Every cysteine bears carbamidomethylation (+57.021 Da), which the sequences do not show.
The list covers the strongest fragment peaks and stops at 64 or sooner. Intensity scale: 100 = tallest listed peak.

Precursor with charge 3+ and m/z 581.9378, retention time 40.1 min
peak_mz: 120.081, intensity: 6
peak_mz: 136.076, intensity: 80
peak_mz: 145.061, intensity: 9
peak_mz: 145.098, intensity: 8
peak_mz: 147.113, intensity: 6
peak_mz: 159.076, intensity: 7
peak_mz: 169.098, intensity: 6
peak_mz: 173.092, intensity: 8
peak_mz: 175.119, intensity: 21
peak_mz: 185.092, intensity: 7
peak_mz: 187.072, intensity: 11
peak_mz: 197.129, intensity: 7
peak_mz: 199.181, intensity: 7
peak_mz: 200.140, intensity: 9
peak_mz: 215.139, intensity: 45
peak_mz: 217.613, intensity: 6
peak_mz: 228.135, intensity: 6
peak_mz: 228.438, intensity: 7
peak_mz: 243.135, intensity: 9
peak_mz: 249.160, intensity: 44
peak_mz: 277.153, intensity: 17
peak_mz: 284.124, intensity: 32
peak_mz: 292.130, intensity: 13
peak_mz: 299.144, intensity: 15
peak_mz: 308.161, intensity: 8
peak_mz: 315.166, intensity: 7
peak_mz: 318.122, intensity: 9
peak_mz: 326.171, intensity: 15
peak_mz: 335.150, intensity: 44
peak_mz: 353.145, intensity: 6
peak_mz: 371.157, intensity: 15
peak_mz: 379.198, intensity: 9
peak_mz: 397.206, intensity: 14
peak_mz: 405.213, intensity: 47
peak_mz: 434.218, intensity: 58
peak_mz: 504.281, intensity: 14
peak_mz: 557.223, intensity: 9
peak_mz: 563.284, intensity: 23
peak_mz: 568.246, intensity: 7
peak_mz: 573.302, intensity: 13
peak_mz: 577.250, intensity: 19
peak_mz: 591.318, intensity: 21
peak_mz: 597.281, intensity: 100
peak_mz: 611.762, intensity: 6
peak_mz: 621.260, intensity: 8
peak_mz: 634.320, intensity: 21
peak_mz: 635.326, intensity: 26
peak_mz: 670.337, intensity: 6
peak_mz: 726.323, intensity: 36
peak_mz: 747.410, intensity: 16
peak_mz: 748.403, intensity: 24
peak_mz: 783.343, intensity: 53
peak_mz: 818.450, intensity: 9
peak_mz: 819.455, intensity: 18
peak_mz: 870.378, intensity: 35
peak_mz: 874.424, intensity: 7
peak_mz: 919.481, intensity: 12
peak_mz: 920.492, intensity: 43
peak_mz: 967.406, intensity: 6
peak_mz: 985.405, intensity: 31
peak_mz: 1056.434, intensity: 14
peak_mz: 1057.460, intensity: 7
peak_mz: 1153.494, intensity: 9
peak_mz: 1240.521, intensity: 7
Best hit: LYQVSPADSGEYVCR
Probability: 99%
Elemental formula: C75H114N20O26S
Calculated mass: 1742.7934 Da
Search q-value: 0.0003
Protein: Heparan sulfate proteoglycan 2 (Hspg2, F1LTJ5)
Residues: 2796-2810
Precursor neutral mass: 1742.792 Da
Fragment matches:
175.119: y1
335.150: y2
434.218: y3
217.613: y3++
597.281: y4
299.144: y4++
726.323: y5
783.343: y6
870.378: y7
985.405: y8
1056.434: y9
1153.494: y10
577.250: y10++
1240.521: y11
277.153: b2
405.213: b3
504.281: b4
591.318: b5
874.424: b8
318.122: y2-NH3
568.246: y10-H2O++
611.762: y11-H2O++
573.302: b5-H2O
249.160: a2
145.061: int SG
159.076: int AD-CO
169.098: int PA
185.092: int SP
187.072: int AD
200.140: int QV-CO
228.135: int QV
284.124: int PAD
292.130: int YQ
315.166: int QVS
371.157: int SPAD
557.223: int PADSGE
136.076: immonium Y
Probably co-isolated: EITALAPSTMK/2 at m/z 581.31, with y1 147.113, b2 243.135, y3 379.198, y5 563.284, y6 634.320, y7 747.410

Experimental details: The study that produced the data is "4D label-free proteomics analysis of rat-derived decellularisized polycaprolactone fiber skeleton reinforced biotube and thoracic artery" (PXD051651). The sample is from Rattus norvegicus. Decellularized scaffolds trypsin-digested; peptides separated on EASY-nLC 1000 nano-UHPLC, NSI ionization, analysed label-free (4D) on Orbitrap Exploris 480. Experimental condition: material: decellularized polycaprolactone fiber reinforced biotube. Enzymatic digestion was performed using trypsin. Fragmentation was done with HCD.